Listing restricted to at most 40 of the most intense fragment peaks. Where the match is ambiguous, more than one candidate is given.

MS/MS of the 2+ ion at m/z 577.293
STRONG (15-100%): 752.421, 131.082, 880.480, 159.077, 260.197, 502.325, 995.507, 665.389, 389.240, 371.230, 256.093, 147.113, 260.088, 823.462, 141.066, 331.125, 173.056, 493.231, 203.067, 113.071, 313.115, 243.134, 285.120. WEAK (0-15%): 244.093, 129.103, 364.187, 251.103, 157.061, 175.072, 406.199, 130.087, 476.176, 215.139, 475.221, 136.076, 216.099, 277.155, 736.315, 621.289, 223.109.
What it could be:
1) ASDGASYLELK (very high)
Chemical formula: C50H80N12O19
Calculated mass: 1152.5663 Da
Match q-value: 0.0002
Measured neutral mass: 1152.571 Da
Fragment ions: {"y6": 752.42, "a2": 131.08, "y8": 880.48, "b2": 159.08, "y2": 260.20, "y4": 502.33, "y9": 995.51, "y5": 665.39, "y3": 389.24, "y3-H2O": 371.23, "b3-H2O": 256.09, "y1": 147.11, "int(SDG)": 260.09, "y7": 823.46, "b2-H2O": 141.07, "b4": 331.13, "int(DG)": 173.06, "int(SYLE)": 493.23, "int(SD)": 203.07, "b4-H2O": 313.12, "int(LE)": 243.13, "int(DGA)": 244.09, "y1-H2O": 129.10, "int(SYL)": 364.19, "int(SY)": 251.10, "int(SD-CO)": 175.07, "int(YLE)": 406.20, "y1-NH3": 130.09, "int(LE-CO)": 215.14, "immonium Y": 136.08, "int(GAS)": 216.10, "int(YL)": 277.16, "int(SY-CO)": 223.11}

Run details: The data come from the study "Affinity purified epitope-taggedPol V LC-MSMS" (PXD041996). Sample origin: Arabidopsis thaliana. Conditions of this sample: strain: T87 cell line; material: cultured cells; genotype: stably expressing 3xFLAG-10xHis-NRPE1 and GFP; extract: anti-FLAG affinity purified Pol V complex; medium: JPL3 medium. Proteolysis was carried out with trypsin. Measured on Q Exactive (HCD).